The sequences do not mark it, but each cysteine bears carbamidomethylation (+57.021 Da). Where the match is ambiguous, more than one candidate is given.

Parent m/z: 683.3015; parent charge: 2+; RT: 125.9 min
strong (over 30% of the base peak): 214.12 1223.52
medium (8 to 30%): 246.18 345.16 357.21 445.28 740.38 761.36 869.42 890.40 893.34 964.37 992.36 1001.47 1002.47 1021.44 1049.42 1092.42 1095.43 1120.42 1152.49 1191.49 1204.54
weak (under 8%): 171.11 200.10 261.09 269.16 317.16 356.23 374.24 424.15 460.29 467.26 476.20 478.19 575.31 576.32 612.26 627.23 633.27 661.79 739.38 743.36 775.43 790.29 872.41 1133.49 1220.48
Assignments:
214.12 b2
317.16 a3
345.16 b3
476.20 b4
890.40 y7
1021.44 y8
1152.49 y9
1191.49 b10
Peptide matches:
#1 NVMMQSMHTMR 90%
PTMs: none
Intensity explained: 35%
Backbone bonds with an ion: 4 of 10
Taxon: Salmo salar
Order not shown by the fragments: N1-V2, Q5-M10

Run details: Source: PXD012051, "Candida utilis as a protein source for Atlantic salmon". Organism of origin: Salmo salar. Sample details: material: blood plasma. Protease used: trypsin. Instrument: Q Exactive.